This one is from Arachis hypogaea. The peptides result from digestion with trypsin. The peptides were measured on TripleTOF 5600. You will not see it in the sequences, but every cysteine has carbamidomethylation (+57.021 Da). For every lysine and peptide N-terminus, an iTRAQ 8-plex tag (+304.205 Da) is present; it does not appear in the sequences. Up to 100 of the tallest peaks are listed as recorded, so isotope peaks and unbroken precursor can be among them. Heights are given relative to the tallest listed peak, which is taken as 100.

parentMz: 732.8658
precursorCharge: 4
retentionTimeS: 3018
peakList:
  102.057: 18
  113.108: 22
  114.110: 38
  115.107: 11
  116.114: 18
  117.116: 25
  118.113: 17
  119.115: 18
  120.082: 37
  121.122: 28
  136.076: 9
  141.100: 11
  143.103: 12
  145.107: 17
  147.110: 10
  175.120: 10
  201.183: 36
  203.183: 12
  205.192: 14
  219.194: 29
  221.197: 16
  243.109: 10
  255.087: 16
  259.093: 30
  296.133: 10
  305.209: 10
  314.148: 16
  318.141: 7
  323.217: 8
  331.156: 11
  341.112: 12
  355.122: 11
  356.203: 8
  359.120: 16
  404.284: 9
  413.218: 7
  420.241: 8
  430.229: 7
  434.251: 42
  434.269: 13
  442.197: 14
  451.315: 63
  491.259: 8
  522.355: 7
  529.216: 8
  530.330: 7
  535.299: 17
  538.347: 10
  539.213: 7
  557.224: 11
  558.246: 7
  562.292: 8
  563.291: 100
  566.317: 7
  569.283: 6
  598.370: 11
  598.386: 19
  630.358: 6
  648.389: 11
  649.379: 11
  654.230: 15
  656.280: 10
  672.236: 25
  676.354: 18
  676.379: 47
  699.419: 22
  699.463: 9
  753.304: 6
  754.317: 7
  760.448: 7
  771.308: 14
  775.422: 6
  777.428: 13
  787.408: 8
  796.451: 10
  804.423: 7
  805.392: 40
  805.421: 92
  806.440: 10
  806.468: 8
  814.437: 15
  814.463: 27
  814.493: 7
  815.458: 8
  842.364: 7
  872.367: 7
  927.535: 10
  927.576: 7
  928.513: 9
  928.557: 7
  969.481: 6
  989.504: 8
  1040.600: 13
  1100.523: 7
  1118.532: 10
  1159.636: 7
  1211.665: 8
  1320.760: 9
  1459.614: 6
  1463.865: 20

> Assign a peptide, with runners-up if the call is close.
EEIEPSEQDDVAQNLLDTFK
Posterior probability: 99%

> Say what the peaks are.
563.291 -> b2; 805.421 -> b4; 451.315 -> y1; 676.379 -> b3; 434.251 -> b1; 114.110 -> reporter ion; 121.122 -> reporter ion; 814.463 -> y4; 117.116 -> reporter ion; 699.419 -> y3; 113.108 -> reporter ion; 598.386 -> y2; 116.114 -> reporter ion; 119.115 -> reporter ion; 118.113 -> reporter ion; 535.299 -> a2; 359.120 -> internal-QDD; 777.428 -> a4; 115.107 -> reporter ion; 648.389 -> a3; 796.451 -> y4-H2O; 305.209 -> whole tag; 927.535 -> y5; 1118.532 -> b7; 787.408 -> b4-H2O; 989.504 -> b6; 1100.523 -> b7-H2O; 775.422 -> y11-H2O(2+); 1459.614 -> b10-NH3

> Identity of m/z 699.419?
The signal at m/z 699.419 is annotated y3: the last 3 residues (TFK), charge 1+.

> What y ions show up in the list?
y1, y2, y3, y4 and y5.

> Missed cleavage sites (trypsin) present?
No missed cleavages.